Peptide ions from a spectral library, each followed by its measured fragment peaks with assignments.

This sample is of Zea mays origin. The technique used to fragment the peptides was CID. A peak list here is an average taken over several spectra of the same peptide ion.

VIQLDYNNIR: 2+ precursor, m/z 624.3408
197.125	9	?
214.160	9	?
285.121	6	?
310.168	18	?
334.129	10	?
340.136	7	?
341.210	29	b3
402.237	6	y3
425.210	5	?
443.189	6	?
447.704	23	?
448.202	30	?
459.177	6	?
460.701	6	?
461.220	8	?
462.216	6	?
489.214	15	?
501.220	6	?
509.250	20	y8-H2O^2
509.750	22	y8-NH3^2
516.281	30	y4
521.237	14	?
528.215	8	?
533.739	7	?
549.744	10	?
550.247	28	?
570.286	7	?
571.275	16	?
585.237	11	?
586.229	8	?
604.244	10	?
605.241	20	?
611.245	6	?
615.266	8	?
619.306	7	?
642.312	15	?
675.277	20	?
679.344	56	y5
680.335	24	?
681.347	6	?
684.272	7	?
718.383	7	?
720.379	7	?
748.293	9	?
757.338	49	?
762.326	6	?
777.342	17	y6-NH3
794.364	100	y6
804.437	6	?
822.342	12	?
824.359	10	?
845.403	5	?
879.372	5	?
890.423	7	y7-NH3
894.395	35	?
907.452	90	y7
936.391	25	?
1018.479	12	y8-NH3
1018.523	13	?
1019.498	18	?
1035.503	67	y8
1042.472	7	?
1100.460	7	?
1148.580	7	y9
Assignment confidence: secure